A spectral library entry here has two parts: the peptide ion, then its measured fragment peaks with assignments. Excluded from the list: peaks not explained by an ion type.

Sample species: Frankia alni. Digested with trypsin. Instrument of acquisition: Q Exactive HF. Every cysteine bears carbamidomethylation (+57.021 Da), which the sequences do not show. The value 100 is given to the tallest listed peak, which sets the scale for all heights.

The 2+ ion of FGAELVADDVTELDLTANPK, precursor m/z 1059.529
<pre>
147.114;5 y(1),
171.113;6 internal-VA,
183.113;4 internal-VT-H2O,
185.165;4 internal-LV-CO,
201.087;8 internal-AE,
201.123;6 internal-VT,
205.098;6 b(2),
213.159;4 internal-LV,
215.139;6 internal-LT,
243.135;7 internal-EL,
244.166;22 y(2),
258.109;9 internal-GAE,
276.134;23 b(3),
314.172;6 internal-AEL,
358.209;9 y(3),
371.193;21 internal-GAEL,
377.182;7 a(4),
387.169;6 b(4)-H2O,
405.177;26 b(4),
490.264;24 a(5),
500.259;5 b(5)-H2O,
518.262;30 b(5),
530.288;14 y(5),
589.333;6 a(6),
617.333;15 b(6),
643.380;21 y(6),
758.404;17 y(7),
871.489;7 y(8),
1000.536;6 y(9),
1050.539;6 precursor-H2O^2,
1051.021;6 precursor-NH3^2,
1101.583;38 y(10),
1200.651;17 y(11),
1315.686;19 y(12),
1430.693;34 y(13),
1501.740;100 y(14),
1600.815;40 y(15),
1713.902;6 y(16)
</pre>
Conf.: high, 99%

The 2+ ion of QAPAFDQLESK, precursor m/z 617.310
<pre>
86.097;31 Imm-L/I,
101.071;9 a(1),
102.055;6 Imm-E,
120.081;35 Imm-F,
129.102;32 y(1)-H2O,
130.086;9 y(1)-NH3,
141.102;32 internal-AP-CO,
147.113;21 y(1),
169.097;42 internal-AP,
172.108;77 a(2),
182.093;64 b(2)-H2O,
183.076;12 b(2)-NH3,
200.103;43 b(2),
216.135;8 y(2)-H2O,
234.145;44 y(2),
242.148;2 internal-QL,
244.093;7 internal-DQ,
280.129;31 b(3)-NH3,
297.156;2 b(3),
316.164;3 internal-PAF,
345.177;12 y(3)-H2O,
350.179;2 b(4)-H2O,
351.165;18 b(4)-NH3,
357.174;2 internal-DQL,
363.187;14 y(3),
391.161;2 internal-FDQ,
431.193;22 internal-PAFD,
476.273;13 y(4),
486.222;3 internal-DQLE,
509.252;3 y(9)-NH3^2,
517.761;92 y(9)^2,
559.252;11 internal-PAFDQ,
587.305;9 y(5)-NH3,
604.331;18 y(5),
608.305;30 precursor-H2O^2,
612.276;2 b(6)-H2O,
672.333;9 internal-PAFDQL,
719.356;31 y(6),
740.339;2 b(7)-H2O,
866.424;55 y(7),
937.462;37 y(8),
982.464;6 b(9)-H2O,
1016.501;6 y(9)-H2O,
1034.515;100 y(9)
</pre>
Conf.: high, 99%

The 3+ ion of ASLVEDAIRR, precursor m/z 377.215
<pre>
84.045;1 Imm-E-H2O,
86.097;68 Imm-L/I,
102.056;9 Imm-E,
112.087;6 Imm-R-NH3,
131.081;32 a(2),
159.077;23 b(2),
173.129;23 internal-SL-CO,
175.119;29 y(1),
183.112;2 internal-SL-H2O,
185.165;23 internal-LV-CO,
201.123;16 internal-SL,
213.159;6 internal-LV,
229.118;4 internal-VE,
244.165;1 a(3),
254.149;8 b(3)-H2O,
258.174;40 y(4)^2,
300.192;1 internal-SLV,
314.192;2 y(2)-NH3,
315.687;18 y(5)^2,
344.144;1 internal-VED,
371.203;5 y(6)-H2O^2,
380.209;37 y(6)^2,
421.230;1 y(7)-NH3^2,
429.743;100 y(7)^2,
486.285;72 y(8)^2,
498.314;4 y(4)-NH3,
515.342;5 y(4),
520.791;7 y(9)-H2O^2,
529.802;48 y(9)^2,
613.336;7 y(5)-NH3,
630.368;2 y(5),
741.398;4 y(6)-H2O,
742.386;12 y(6)-NH3,
759.409;5 y(6),
841.449;2 y(7)-NH3
</pre>
Conf.: high, 99%

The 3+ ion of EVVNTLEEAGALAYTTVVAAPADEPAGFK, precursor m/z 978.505
<pre>
201.124;10 a(2),
211.108;2 b(2)-H2O,
214.119;2 internal-VN,
216.098;2 internal-NT,
226.119;13 internal-PAG,
229.118;10 b(2),
242.151;2 internal-GAL,
284.123;4 internal-PAD,
315.167;2 internal-VNT,
328.186;4 b(3),
373.184;2 y(7)-H2O^2,
413.167;5 internal-PADE,
442.226;4 b(4),
466.228;5 y(9)^2,
519.292;35 y(5),
525.265;5 b(5)-H2O,
526.259;2 b(5)-NH3,
543.276;6 b(5),
581.256;5 internal-PADEPA,
630.325;6 y(6)-H2O,
638.350;5 b(6)-H2O,
648.336;12 y(6),
656.357;6 b(6),
763.367;5 y(7),
767.386;4 b(7)-H2O,
834.402;2 y(8),
897.414;2 b(8)-NH3,
913.447;2 y(9)-H2O,
914.442;6 b(8),
931.452;100 y(9),
967.481;5 b(9)-H2O,
985.480;5 b(9),
1002.489;45 y(10),
1024.493;2 b(10)-H2O,
1042.498;5 b(10),
1073.527;36 y(11),
1095.527;5 b(11)-H2O,
1096.517;4 b(11)-NH3,
1113.542;16 b(11),
1172.599;37 y(12),
1226.642;8 b(12),
1254.622;2 y(13)-NH3,
1271.663;7 y(13),
1279.655;5 b(13)-H2O,
1280.635;2 b(13)-NH3,
1297.666;11 b(13),
1372.701;6 y(14),
1473.756;2 y(15)
</pre>
Conf.: fairly high, 90%

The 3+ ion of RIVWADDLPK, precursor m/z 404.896
<pre>
84.081;31 Imm-K-NH3,
86.097;100 Imm-L/I,
112.087;3 Imm-R-NH3,
129.102;32 y(1)-H2O,
130.086;6 y(1)-NH3,
147.113;21 y(1),
159.092;75 Imm-W,
226.154;13 y(2)-H2O,
242.197;4 a(2),
244.166;78 y(2),
270.191;17 b(2),
302.098;9 internal-ADD,
341.266;28 a(3),
357.248;12 y(3),
369.262;58 b(3),
472.275;6 y(4),
527.345;14 a(4),
555.342;26 b(4),
587.303;20 y(5),
626.379;4 b(5),
658.340;21 y(6)
</pre>
Conf.: high, 99%